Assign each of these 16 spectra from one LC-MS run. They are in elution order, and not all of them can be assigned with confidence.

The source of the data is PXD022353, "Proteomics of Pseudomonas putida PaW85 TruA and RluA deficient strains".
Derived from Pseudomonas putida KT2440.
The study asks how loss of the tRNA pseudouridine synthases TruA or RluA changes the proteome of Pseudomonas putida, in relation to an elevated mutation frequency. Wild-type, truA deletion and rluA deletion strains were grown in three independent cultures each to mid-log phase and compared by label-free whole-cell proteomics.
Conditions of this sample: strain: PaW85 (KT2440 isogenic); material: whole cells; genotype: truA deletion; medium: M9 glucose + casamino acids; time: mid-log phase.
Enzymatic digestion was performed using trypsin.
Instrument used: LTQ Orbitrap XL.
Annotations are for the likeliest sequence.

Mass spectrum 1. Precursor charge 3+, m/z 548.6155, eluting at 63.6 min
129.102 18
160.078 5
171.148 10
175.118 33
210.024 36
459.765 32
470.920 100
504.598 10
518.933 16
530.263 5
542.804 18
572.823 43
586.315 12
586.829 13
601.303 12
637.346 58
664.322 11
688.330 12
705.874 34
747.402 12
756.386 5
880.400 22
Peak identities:
ion	m/z
y1 +R	175.118
y10^2	572.823
y11^2 +E	637.346
y12^2 +H	705.874
y12^3	470.920
y13^3 +T	504.598
Candidates, best first:
1. MTHELTTDRNGVLR at M+1	0.90
Precursor neutral mass: 1642.825 Da (M+1 peak)

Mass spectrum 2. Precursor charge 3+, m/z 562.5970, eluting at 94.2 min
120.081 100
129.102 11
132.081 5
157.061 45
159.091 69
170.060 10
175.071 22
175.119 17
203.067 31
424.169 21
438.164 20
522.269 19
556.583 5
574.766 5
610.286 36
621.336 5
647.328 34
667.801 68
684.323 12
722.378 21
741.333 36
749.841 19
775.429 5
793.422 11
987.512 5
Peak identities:
ion	m/z
y1 +R	175.119
y4 +EAF	522.269
y5 +V	621.336
y6 +T	722.378
y7 +A	793.422
y9 +GH	987.512
y12^2 +DQH	684.323
y13^2 +M	749.841
y13-NH3^2	741.333
b7-NH3^2	438.164
p-NH3^3	556.583
imm. F	120.081
imm. W	159.091
Candidates, best first:
1. WMDQHGHATVEAFR at M+1	0.85
Precursor neutral mass: 1684.769 Da (M+1 peak)

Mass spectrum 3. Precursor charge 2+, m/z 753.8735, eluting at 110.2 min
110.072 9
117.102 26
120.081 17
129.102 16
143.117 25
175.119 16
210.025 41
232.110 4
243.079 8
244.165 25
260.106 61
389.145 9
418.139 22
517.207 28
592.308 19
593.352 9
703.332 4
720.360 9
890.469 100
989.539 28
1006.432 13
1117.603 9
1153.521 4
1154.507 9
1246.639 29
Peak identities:
ion	m/z
y2 +PK	244.165
y6	592.308
y7 +Q	720.360
y9 +GL	890.469
y10 +V	989.539
y11 +Q	1117.603
y12 +E	1246.639
b2 +VC(cam)	260.106
b3 +E	389.145
b4 +Q	517.207
y1-H2O	129.102
y7-NH3	703.332
a2	232.110
internal C(cam)EQ	418.139
imm. F	120.081
Candidates, best first:
1. VC(cam)EQVGLQGGSFPK at M+1	0.99
Precursor neutral mass: 1505.732 Da (M+1 peak)

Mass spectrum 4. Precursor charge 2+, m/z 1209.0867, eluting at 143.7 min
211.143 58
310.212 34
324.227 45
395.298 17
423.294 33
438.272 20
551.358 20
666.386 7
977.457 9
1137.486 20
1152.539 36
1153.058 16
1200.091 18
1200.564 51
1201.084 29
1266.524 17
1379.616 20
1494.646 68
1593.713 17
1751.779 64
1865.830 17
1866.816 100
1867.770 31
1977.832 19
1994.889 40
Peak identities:
ion	m/z
y9	977.457
y10 +C(cam)	1137.486
y11 +E	1266.524
y12 +L	1379.616
y13 +D	1494.646
y14 +V	1593.713
y16 +GT	1751.779
y17 +N(deam)	1866.816
y18 +Q	1994.889
y21^2 +PLV	1152.539
b2 +IP	211.143
b3 +L	324.227
b4 +V	423.294
b5 +Q	551.358
b6 +N(deam)	666.386
y18-NH3	1977.832
a4	395.298
p-H2O^2	1200.091
p-NH3^2	1200.564
internal PLV	310.212
internal PLVQ	438.272
Candidates, best first:
1. IPLVQN(deam)GTVDLEC(cam)GSTTNNVER	0.98
Precursor neutral mass: 2416.159 Da

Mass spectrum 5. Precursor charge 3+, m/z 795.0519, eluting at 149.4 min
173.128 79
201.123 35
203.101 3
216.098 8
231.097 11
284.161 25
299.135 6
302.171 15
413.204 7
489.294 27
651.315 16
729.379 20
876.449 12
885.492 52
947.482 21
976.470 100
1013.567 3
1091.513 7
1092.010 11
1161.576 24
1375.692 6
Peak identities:
ion	m/z
y3 +WRK	489.294
y7	885.492
y18^2	976.470
y20^2 +TE	1091.513
b2 +SI	201.123
b3 +T	302.171
b3-H2O	284.161
b4-H2O	413.204
a2	173.128
internal TE-CO	203.101
internal TE	231.097
y20^2 13C	1092.010
Candidates, best first:
1. SITEPGSYSSGTAMQPLADWRK at M+1	0.75
2. SITEPGAYSSGTAM(ox)QPLADWRK at M+1	0.10
Precursor neutral mass: 2382.134 Da (M+1 peak)

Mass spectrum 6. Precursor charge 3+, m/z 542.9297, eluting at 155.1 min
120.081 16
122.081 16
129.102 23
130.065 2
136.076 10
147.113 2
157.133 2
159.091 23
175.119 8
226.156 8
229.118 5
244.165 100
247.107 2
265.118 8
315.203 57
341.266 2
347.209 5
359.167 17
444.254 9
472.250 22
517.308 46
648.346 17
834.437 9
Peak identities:
ion	m/z
y1 +R	175.119
y3 +TA	347.209
y5 +GI	517.308
y6 +M	648.346
y7 +W	834.437
a2	265.118
imm. Y	136.076
imm. W	159.091
Candidates, best first:
1. EYVGANGTWMGITAR at M+1	0.90
Precursor neutral mass: 1625.767 Da (M+1 peak)

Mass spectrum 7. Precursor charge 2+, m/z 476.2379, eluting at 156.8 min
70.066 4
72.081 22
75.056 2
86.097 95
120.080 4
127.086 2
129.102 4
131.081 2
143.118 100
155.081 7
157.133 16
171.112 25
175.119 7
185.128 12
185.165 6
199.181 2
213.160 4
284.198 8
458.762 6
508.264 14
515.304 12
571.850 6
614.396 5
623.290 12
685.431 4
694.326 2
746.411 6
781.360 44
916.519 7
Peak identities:
ion	m/z
y1 +R	175.119
y3 +FW	508.264
y4 +D	623.290
y5 +A	694.326
y6 +S	781.360
b2 +GI	171.112
a2	143.118
imm. L/I	86.097
imm. F	120.080
Candidates, best first:
1. GISADFWR	0.80
2. GISADWFR	0.05
Precursor neutral mass: 950.461 Da

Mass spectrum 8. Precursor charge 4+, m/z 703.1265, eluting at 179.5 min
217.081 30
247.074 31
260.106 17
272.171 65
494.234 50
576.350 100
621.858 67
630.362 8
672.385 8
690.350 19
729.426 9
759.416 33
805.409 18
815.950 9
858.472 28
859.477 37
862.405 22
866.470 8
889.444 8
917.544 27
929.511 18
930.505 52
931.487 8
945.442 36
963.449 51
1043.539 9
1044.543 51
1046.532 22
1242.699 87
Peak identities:
ion	m/z
y5	576.350
y8 +EVL	917.544
y11 +PEV	1242.699
y11^2	621.858
y12^2 +T	672.385
y14^2 +SS	759.416
y15^2 +L	815.950
y16^2 +T	866.470
b5	494.234
b7 +PV	690.350
b9 +GD	862.405
b10 +T	963.449
b10-H2O	945.442
internal DT	217.081
Candidates, best first:
1. DIHGAPVGDTLTLSSTPEVEVLPGFKK at M+2	0.90
Precursor neutral mass: 2808.477 Da (M+2 peak)

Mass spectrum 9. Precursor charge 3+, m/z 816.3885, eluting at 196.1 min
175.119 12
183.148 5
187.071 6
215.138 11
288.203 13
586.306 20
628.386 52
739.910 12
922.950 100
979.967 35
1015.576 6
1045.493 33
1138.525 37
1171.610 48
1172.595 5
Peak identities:
ion	m/z
y1 +R	175.119
y5	628.386
y15^2	922.950
y16^2 +N	979.967
y17^2 +M	1045.493
y19^2 +GE	1138.525
internal GE	187.071
Candidates, best first:
1. GLGEMNPDQLWETTMDPTVRR at M+1	0.90
Precursor neutral mass: 2446.144 Da (M+1 peak)

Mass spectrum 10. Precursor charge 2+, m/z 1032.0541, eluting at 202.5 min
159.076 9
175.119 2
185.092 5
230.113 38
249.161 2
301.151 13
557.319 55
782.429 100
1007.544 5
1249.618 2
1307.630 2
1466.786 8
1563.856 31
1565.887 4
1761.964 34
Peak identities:
ion	m/z
y1 +R	175.119
y4 +PWV	557.319
y13	1466.786
y14 +P	1563.856
y14^2	782.429
y16 +PT	1761.964
b2 +SA	159.076
b3 +A	230.113
b4 +A	301.151
internal PS	185.092
Candidates, best first:
1. SAAAPTPPSVLIVEGDPWVR at M+1	0.90
Precursor neutral mass: 2062.094 Da (M+1 peak)

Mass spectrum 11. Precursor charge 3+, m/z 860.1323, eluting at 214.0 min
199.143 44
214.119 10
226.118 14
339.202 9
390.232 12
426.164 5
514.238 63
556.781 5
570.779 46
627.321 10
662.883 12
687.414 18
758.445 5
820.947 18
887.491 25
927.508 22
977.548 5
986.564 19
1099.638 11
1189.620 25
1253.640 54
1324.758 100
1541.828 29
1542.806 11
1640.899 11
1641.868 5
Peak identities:
ion	m/z
y7	687.414
y8 +A	758.445
y9 +E	887.491
y10 +V	986.564
y11 +L	1099.638
y13 +PQ	1324.758
y13^2	662.883
b8^2	514.238
b9^2 +L	570.779
b10 +L	1253.640
b10^2	627.321
internal VV	199.143
internal VN	214.119
internal PQ	226.118
internal LPQ	339.202
Candidates, best first:
1. HRYEVNNNLLPQLVEAGLVVSGR at M+1	0.90
Precursor neutral mass: 2577.375 Da (M+1 peak)

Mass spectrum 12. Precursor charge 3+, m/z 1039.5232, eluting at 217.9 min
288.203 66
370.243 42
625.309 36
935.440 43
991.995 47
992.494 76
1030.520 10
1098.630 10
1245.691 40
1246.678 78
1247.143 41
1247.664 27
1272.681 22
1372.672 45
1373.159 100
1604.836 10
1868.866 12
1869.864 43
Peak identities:
ion	m/z
y16	1869.864
y16^2	935.440
y24^2	1373.159
b3 +KIQ	370.243
b10	1098.630
b11 +F	1245.691
Candidates, best first:
1. KIQPQVYAGLFPVSSDDFEDFRDALQ(deam)K at M+2	0.50
2. KIQPQVYAGLFPVSSDDFEDFRDALQK at M+3	0.05
Precursor neutral mass: 3115.548 Da (M+2 peak)

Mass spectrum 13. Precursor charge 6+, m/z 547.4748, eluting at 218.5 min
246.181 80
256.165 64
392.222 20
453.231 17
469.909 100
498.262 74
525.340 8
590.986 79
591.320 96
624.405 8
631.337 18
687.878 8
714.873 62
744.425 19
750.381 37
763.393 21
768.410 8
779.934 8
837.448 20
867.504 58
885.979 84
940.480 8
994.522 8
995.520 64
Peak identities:
ion	m/z
y2 +VK	246.181
y8	940.480
y11^2 +IAH	631.337
y12^2 +L	687.878
y13^2 +L	744.425
y14^2 +A	779.934
y15^2 +D	837.448
y16^2 +P	885.979
y16^3	590.986
b3 +LAA	256.165
b6 +LVG	525.340
b7 +V	624.405
b9 +QD	867.504
y16^3 13C	591.320
Candidates, best first:
1. LAALVGVQDLLVVDTPDALLIAHKDHAQDVK at M+2	0.80
2. LAALVGVENLLVVDTPDALLIAHKDHAQDVK at M+2	0.05
Precursor neutral mass: 3278.805 Da (M+2 peak)

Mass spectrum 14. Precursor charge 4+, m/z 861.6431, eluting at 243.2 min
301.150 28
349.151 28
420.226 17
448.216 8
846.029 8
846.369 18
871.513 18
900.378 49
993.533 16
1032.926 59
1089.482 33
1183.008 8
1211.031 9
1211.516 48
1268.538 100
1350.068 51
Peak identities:
ion	m/z
y17^2	1032.926
y18^2 +I	1089.482
y20^2 +GW	1211.031
y21^2 +N(deam)	1268.538
y21^3	846.029
y22^2 +Y	1350.068
y22^3	900.378
b3 +VSN	301.150
b4 +F	448.216
a4	420.226
internal SNF	349.151
y21^3 13C	846.369
Candidates, best first:
1. VSNFLALYN(deam)GWINEASHHSDEQSGWFFMR	0.40
Precursor neutral mass: 3442.543 Da

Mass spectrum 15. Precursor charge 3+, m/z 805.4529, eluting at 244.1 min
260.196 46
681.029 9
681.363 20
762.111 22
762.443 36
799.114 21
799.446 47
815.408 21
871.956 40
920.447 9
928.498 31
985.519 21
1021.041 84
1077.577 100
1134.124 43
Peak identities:
ion	m/z
y2 +LK	260.196
b14^2	815.408
b15^2 +L	871.956
b16^2 +L	928.498
b17^2 +N	985.519
b18^2 +A	1021.041
b19^2 +L	1077.577
b20^2 +L	1134.124
p-H2O^3	799.114
p-NH3^3	799.446
Candidates, best first:
1. ERFAIEADRLTPTELLNALLK at M+1	0.90
Precursor neutral mass: 2413.337 Da (M+1 peak)

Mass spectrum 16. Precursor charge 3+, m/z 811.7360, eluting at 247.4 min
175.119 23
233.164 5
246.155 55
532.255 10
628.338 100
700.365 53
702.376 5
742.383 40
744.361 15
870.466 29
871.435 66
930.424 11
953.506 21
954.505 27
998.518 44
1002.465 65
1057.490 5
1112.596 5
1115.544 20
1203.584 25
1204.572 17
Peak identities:
ion	m/z
y1 +R	175.119
y2 +A	246.155
y6	628.338
y7 +N	742.383
y8 +E	871.435
y9 +M	1002.465
y10 +L	1115.544
b11	1203.584
Candidates, best first:
1. TPLMVLATSC(cam)ELLMENPGLDAR at M+2	0.90
Precursor neutral mass: 2432.186 Da (M+2 peak)